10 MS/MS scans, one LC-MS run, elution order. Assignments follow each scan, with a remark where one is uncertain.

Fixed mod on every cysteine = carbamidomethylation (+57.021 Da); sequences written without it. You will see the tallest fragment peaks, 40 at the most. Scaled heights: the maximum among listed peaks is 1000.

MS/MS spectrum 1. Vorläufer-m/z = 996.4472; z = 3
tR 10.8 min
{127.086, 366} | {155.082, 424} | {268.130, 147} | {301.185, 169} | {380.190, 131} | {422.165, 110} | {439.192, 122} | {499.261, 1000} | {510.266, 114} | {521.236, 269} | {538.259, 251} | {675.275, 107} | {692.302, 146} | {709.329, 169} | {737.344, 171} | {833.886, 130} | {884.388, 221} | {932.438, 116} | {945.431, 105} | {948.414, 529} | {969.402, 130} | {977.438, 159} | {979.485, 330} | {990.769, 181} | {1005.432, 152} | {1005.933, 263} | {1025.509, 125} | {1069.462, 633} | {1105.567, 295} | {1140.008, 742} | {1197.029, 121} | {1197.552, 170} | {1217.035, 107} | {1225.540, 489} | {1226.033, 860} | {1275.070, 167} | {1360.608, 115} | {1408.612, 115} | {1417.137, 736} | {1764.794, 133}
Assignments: a2+ 127.086 | b2+ 155.082 | b3+ 268.130 | b5-NH3+ 422.165 | b5+ 439.192 | y5+ 499.261 | a6+ 510.266 | b6-NH3+ 521.236 | b6+ 538.259 | b8-NH3+ 692.302 | b8+ 709.329 | y18++ 884.388 | y20++ 948.414 | y31+++ 977.438 | p-NH3+++ 990.769 | y21++ 1005.432 | y21++ iso1 1005.933 | y11+ 1069.462 | y24++ 1140.008 | y25++ 1197.029 | y26-NH3++ 1217.035 | y26++ 1225.540 | y26++ iso1 1226.033 | y27++ 1275.070 | y29++ 1360.608 | y30-NH3++ 1408.612 | y30++ 1417.137
Best hit: GPP[+15.9949]GNVGNP[+15.9949]GVNGAP[+15.9949]GEAGRDGNP[+15.9949]GNDGPP[+15.9949]GR
Confidence in the match: very low

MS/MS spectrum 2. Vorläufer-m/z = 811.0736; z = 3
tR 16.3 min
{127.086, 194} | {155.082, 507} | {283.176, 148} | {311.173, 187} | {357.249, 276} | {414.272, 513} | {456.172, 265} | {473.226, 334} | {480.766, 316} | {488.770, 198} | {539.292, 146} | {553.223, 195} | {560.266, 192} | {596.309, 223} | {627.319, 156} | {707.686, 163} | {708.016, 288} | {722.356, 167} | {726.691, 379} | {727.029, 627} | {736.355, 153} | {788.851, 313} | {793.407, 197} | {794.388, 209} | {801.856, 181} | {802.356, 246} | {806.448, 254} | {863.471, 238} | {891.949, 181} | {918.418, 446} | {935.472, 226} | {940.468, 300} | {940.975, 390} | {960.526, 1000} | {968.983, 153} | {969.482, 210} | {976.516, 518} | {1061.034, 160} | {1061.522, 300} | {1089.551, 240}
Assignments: a2+ 127.086 | b2+ 155.082 | a4+ 283.176 | b4+ 311.173 | y10++ 480.766 | y5+ 539.292 | b13++ 560.266 | y6+ 596.309 | y24+++ 726.691 | y24+++ iso1 727.029 | b17++ 736.355 | y8+ 806.448 | y9+ 863.471 | y19++ 891.949 | y20++ 940.468 | y20++ iso1 940.975 | y10+ 960.526 | y21++ 968.983 | y21++ iso1 969.482 | y23++ 1061.034 | y24++ 1089.551
Best hit: GPVGPSGPP[+15.9949]GKDGASGHPGPIGPP[+15.9949]GPR
Confidence in the match: very low

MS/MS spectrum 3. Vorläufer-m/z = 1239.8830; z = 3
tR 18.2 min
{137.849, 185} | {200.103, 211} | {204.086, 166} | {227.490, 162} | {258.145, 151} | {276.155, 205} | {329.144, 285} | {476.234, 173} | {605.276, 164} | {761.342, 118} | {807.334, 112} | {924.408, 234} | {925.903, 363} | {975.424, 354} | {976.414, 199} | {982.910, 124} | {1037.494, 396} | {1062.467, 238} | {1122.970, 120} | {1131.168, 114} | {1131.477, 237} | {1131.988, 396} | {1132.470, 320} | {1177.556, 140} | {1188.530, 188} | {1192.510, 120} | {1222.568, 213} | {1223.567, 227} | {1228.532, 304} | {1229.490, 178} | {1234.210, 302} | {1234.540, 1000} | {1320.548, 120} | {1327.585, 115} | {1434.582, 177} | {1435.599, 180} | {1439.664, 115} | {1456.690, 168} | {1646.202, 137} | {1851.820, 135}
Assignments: b2+ 200.103 | y2-H2O+ 258.145 | y2+ 276.155 | b3+ 329.144 | y4+ 476.234 | y5+ 605.276 | y7+ 807.334 | y9+ 975.424 | y18++ 982.910 | y21-NH3++ 1122.970 | y21++ 1131.477 | y21++ iso1 1131.988 | p-NH3+++ 1234.210 | p-NH3+++ iso1 1234.540 | y12+ 1320.548 | y13+ 1434.582 | b13-NH3+ 1439.664 | b13+ 1456.690 | b17-NH3+ 1851.820
Best hit: QAEVANQETKEDLPAEN[+0.9840]GETKNEESPASDEAEEK
Confidence in the match: fairly high
Modifications: deamidation on N17; Chemical formula: C150H237N41O69

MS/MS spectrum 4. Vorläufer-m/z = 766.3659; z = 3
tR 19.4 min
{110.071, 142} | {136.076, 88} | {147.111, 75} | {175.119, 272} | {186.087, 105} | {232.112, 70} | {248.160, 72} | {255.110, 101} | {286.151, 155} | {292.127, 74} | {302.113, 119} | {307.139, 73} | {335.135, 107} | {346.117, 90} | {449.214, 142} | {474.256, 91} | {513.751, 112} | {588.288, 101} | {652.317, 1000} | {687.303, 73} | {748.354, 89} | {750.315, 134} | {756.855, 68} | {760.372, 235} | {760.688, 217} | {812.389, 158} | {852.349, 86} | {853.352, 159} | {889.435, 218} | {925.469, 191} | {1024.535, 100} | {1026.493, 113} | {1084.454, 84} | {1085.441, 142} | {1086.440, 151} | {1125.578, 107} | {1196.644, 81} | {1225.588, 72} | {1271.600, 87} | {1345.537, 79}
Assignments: immonium H 110.071 | y1+ 175.119 | y8++ 513.751 | b6+ 687.303 | p-NH3+++ 760.688 | y7+ 889.435 | y8+ 1026.493 | y11+ 1225.588 | b13+ 1271.600
Best hit: QSAERN[+0.9840]SNLAGAAHEELQQSR
Confidence in the match: medium
Alternatives: Q[+0.9840]SAERNSNLAGAAHEELQQSR (very low); QSAERNSN[+0.9840]LAGAAHEELQQSR (very low)

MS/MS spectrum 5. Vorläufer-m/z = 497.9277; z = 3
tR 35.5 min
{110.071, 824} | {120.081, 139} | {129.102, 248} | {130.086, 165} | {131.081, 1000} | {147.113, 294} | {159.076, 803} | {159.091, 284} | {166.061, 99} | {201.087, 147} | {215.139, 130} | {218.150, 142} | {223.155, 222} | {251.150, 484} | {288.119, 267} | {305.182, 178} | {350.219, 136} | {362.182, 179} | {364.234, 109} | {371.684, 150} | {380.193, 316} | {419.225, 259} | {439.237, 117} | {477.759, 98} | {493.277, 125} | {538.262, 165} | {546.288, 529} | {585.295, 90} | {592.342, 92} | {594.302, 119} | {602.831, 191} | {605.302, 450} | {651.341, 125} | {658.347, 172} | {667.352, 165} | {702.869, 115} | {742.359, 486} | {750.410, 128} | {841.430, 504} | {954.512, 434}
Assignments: immonium H 110.071 | y1-H2O+ 129.102 | y1-NH3+ 130.086 | a2+ 131.081 | y1+ 147.113 | b2+ 159.076 | immonium W 159.091 | internal AE 201.087 | y2+ 218.150 | internal LH-CO 223.155 | internal LH 251.150 | b3+ 288.119 | y3+ 305.182 | internal HLV 350.219 | internal ELH-H2O 362.182 | internal LHL 364.234 | y6++ 371.684 | internal ELH 380.193 | y4+ 419.225 | y8++ 477.759 | internal ELHL 493.277 | b5+ 538.262 | y9++ 546.288 | b10-H2O++ 585.295 | b10++ 594.302 | y10++ 602.831 | y5+ 605.302 | b6+ 651.341 | y11-H2O++ 658.347 | y11++ 667.352 | y12++ 702.869 | y6+ 742.359 | b7+ 750.410 | y7+ 841.430 | y8+ 954.512
Best hit: SAELHLVHWNSAK
Confidence in the match: high
Modifications: none; Chemical formula: C67H102N20O19

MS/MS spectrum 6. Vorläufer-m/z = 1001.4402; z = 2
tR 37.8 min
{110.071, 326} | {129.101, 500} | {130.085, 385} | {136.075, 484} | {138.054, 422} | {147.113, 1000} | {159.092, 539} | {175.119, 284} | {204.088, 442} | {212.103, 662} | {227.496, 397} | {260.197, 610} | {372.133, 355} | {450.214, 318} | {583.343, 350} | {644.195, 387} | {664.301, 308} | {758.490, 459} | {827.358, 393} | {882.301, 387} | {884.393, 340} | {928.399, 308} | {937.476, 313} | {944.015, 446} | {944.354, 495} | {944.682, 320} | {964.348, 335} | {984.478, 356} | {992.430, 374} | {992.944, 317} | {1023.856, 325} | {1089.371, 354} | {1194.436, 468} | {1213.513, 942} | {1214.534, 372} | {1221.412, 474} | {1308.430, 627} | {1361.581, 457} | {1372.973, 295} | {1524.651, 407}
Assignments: immonium H 110.071 | y1-H2O+ 129.101 | y1-NH3+ 130.085 | immonium Y 136.075 | y1+ 147.113 | immonium W 159.092 | y16++ 884.393 | b8+ 964.348 | p-H2O++ 992.430 | y13+ 1361.581 | y14+ 1524.651
Best hit: FSGWYDADLSPAGHEEAK plus a sodium ion in place of a proton (+21.982 Da), site not determined
Confidence in the match: low

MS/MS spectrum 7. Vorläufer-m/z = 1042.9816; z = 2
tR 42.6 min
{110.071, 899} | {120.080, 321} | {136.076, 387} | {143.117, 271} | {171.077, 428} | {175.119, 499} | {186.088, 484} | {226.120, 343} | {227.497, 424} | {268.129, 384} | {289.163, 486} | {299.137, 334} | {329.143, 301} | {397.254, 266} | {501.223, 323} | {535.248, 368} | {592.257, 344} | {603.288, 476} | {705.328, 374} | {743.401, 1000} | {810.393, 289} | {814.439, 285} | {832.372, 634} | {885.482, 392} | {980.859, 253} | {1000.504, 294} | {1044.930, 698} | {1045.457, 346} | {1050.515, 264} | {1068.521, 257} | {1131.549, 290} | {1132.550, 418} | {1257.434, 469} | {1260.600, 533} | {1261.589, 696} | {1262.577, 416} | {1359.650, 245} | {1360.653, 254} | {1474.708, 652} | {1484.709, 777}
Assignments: y1+ 175.119 | b2+ 186.088 | b3-NH3+ 268.129 | y7+ 743.401 | y8+ 814.439 | y9+ 885.482 | y10+ 1000.504
Best hit: GQVGGDVN[-17.0265]VEM[+15.9949]DAAPGVDLSR
Confidence in the match: very low
Alternatives: GQ[-17.0265]VGGDVNVEM[+15.9949]DAAPGVDLSR (very low)

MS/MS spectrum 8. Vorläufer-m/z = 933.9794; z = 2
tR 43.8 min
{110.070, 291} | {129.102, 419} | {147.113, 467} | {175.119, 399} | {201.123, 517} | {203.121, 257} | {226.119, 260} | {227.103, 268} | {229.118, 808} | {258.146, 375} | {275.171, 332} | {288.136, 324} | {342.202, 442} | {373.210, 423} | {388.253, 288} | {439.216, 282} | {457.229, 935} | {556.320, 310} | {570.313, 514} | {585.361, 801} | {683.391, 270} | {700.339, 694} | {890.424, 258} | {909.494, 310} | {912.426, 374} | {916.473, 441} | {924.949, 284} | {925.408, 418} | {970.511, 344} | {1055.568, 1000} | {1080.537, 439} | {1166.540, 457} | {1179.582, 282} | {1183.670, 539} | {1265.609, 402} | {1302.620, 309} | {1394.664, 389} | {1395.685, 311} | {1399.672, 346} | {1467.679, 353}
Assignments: immonium H 110.070 | y1-H2O+ 129.102 | y1+ 147.113 | a2+ 203.121 | y2-H2O+ 258.146 | b3+ 288.136 | y3+ 373.210 | p-NH3++ 924.949 | y9+ 1080.537 | y10+ 1179.582 | y12+ 1394.664
Best hit: VMGALNTVVENLHDPEK as its M+1 isotope
Confidence in the match: medium

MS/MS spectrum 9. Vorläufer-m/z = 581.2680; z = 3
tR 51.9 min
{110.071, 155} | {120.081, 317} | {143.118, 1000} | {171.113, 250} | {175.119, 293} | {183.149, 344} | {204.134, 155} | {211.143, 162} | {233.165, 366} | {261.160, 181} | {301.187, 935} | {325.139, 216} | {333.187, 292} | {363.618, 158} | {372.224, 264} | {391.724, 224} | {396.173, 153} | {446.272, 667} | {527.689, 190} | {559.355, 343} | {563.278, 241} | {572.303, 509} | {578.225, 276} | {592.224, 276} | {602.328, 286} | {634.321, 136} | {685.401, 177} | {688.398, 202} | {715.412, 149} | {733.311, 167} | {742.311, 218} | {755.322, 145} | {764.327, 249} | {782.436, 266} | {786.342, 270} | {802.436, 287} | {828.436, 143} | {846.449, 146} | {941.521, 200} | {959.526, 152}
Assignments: a2+ 143.118 | b2+ 171.113 | y1+ 175.119 | y3+ 333.187 | y4+ 446.272 | y5+ 559.355 | y6+ 688.398 | y14++ 786.342 | y7+ 802.436
Best hit: GLGTDEDTLNEILASR + a calcium ion in place of two protons (+37.947 Da) (site open)
Confidence in the match: low

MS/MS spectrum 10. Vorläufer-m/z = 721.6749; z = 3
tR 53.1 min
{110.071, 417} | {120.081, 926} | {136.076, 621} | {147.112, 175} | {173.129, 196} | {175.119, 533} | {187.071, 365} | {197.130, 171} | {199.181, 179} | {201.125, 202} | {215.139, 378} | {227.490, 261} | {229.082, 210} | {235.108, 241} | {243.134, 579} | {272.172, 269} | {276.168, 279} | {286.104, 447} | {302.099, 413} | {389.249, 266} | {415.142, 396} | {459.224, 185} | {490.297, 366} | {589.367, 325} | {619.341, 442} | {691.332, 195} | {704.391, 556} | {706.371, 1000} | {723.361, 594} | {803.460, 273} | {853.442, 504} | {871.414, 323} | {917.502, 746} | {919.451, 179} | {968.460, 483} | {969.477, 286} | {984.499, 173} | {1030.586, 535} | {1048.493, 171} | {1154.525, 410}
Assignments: y1+ 147.112 | y6+ 691.332 | b8+ 871.414 | y8+ 919.451 | b9+ 984.499 | y9+ 1048.493
Best hit: KN[+0.9840]EAAINEIMEDLDTNVDK
Confidence in the match: low
Alternatives: KNEAAIN[+0.9840]EIMEDLDTNVDK (very low)

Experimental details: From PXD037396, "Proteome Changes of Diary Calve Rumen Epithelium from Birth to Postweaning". Taxonomy: Bos taurus. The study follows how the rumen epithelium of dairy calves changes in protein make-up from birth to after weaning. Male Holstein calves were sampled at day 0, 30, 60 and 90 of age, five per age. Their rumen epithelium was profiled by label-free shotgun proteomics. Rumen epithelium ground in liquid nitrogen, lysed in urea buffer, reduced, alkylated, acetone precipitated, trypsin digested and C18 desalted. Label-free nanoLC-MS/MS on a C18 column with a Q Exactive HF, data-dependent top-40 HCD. Conditions of this sample: strain: Holstein; material: rumen epithelium. Digestion protease: trypsin. These are HCD spectra acquired on Q Exactive HF.